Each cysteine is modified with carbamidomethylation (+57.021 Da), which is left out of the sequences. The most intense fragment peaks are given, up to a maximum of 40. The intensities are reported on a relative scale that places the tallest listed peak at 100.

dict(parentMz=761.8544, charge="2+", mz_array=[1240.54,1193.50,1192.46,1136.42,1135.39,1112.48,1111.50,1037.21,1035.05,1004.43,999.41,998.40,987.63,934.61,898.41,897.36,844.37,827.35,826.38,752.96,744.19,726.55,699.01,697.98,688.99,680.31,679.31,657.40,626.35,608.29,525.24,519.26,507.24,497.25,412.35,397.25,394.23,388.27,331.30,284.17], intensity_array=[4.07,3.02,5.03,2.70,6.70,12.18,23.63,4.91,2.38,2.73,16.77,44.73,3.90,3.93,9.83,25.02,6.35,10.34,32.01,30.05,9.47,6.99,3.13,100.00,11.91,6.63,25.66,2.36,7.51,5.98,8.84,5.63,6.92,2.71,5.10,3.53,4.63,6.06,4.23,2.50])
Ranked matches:
1) AGPGELTAFCMGPSK | 0.99
Mods: only the fixed ones | Calculated mass: 1521.6956 Da | Mass error: -0.9 ppm | Explained intensity: 90% | Bonds covered: 11 of 14 | Order not shown by the fragments: P3-G4, P13-K15
Peak identities:
331.30,y3
388.27,y4
394.23,b5-H2O
497.25,a6
507.24,b6-H2O
519.26,y5
525.24,b6
608.29,b7-H2O
626.35,b7
679.31,y6
688.99,y13-H2O 2+
697.98,y13 2+
726.55,y14 2+
752.96,precursor-H2O 2+
826.38,y7
827.35,y7 isotope
844.37,b9
897.36,y8
898.41,y8 isotope
998.40,y9
999.41,y9 isotope
1004.43,b10
1111.50,y10
1112.48,y10 isotope
1135.39,b11
1136.42,b11 isotope
1192.46,b12
1193.50,b12 isotope
1240.54,y11

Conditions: Sample source (organism): Magallana gigas. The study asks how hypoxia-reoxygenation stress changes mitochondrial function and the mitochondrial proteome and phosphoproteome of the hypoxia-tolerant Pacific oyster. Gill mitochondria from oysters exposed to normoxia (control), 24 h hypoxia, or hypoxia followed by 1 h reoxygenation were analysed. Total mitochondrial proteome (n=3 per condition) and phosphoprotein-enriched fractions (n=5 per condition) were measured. Experimental condition: material: gill mitochondria; extract: phosphoprotein-enriched mitochondrial proteins. Enzyme: trypsin. Fragments were measured at unit resolution, so match them within 0.5 m/z.